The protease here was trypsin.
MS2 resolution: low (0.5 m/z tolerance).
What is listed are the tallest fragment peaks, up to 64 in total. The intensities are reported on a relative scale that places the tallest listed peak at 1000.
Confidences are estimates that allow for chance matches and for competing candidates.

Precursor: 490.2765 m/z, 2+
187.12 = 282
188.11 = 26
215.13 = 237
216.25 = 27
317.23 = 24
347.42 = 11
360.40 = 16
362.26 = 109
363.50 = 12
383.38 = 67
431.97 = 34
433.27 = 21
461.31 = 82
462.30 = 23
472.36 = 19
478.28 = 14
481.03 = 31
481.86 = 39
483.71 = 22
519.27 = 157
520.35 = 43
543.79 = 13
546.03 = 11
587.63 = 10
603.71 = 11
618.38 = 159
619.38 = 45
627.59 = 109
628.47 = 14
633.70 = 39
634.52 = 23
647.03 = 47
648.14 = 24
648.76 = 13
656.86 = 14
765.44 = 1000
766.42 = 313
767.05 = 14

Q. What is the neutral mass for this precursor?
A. Subtract 1.00728 from the m/z and multiply the result by 2: 978.538 Da.

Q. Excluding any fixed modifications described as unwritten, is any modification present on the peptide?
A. No, none to report.

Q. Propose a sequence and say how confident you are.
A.
  TLFVGDSLK | 99%

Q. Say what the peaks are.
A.
mz,ion
519.27,y5
618.38,y6 +V
765.44,y7 +F
383.38,y7 2+
215.13,b2 +TL
362.26,b3 +F
461.31,b4 +V
187.12,a2
433.27,a4
520.35,y5 iso1
619.38,y6 iso1
766.42,y7 iso1

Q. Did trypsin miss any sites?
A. No missed cleavages.

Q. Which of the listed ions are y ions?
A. y5, y6 and y7.

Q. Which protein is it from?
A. Phosphoglycolate phosphatase (CGI_10000993, K1PLM9), residues 287 to 295 (other genes whose proteins hold it: 2).